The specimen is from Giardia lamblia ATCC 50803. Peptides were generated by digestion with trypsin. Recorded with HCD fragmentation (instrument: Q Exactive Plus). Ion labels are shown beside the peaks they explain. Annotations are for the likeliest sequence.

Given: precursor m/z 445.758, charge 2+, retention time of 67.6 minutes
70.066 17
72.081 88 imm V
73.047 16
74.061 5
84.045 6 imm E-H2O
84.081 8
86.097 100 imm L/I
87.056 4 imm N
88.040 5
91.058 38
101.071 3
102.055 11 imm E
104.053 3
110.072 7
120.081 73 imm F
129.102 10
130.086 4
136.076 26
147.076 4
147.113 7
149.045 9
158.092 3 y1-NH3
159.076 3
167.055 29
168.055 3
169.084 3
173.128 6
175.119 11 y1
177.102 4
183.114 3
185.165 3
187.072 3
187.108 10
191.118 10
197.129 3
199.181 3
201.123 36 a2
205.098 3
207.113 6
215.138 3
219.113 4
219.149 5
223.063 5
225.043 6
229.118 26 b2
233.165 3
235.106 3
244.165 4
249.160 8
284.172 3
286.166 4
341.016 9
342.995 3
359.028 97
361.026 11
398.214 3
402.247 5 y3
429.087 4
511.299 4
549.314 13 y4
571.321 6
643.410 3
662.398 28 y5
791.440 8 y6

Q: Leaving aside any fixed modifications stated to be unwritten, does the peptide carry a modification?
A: No, none.

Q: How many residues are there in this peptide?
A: Residues: 7.

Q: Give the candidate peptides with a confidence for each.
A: VELFNLR [firm]

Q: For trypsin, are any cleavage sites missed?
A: Count: 0.

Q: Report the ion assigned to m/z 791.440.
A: At m/z 791.440 the ion is y6, which denotes the last 6 residues (ELFNLR), charge 1+.

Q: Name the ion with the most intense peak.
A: mz=86.097; ion=imm L/I; description=the immonium ion of leucine or isoleucine